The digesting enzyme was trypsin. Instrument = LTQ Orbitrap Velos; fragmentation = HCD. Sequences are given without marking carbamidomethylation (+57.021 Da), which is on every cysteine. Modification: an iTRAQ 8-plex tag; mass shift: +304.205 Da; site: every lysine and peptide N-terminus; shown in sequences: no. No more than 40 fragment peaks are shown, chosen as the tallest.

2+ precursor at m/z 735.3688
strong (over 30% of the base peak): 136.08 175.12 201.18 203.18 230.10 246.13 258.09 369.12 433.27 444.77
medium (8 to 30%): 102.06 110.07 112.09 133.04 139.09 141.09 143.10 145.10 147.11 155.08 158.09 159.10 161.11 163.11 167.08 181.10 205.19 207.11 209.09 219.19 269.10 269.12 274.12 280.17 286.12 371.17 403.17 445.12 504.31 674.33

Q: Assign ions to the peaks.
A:
y1	175.12
y5	674.33
b1	433.27
b2	504.31
y1-NH3	158.09
int(PCL)	371.17
int(CLE)	403.17
imm(E)	102.06
imm(R-NH3)	112.09
imm(C(cam))	133.04
imm(Y)	136.08

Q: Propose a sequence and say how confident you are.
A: QAYEPCLER - firm, 99%

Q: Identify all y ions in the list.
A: y1 and y5.

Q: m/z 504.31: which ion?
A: m/z 504.31 = b2; the first 2 residues (QA), charge 1+.

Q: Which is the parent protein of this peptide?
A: Unconventional myosin-Ib (Myo1b, Q05096, Rattus norvegicus), residues 636 to 644.

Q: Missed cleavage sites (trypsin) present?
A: Count: 0.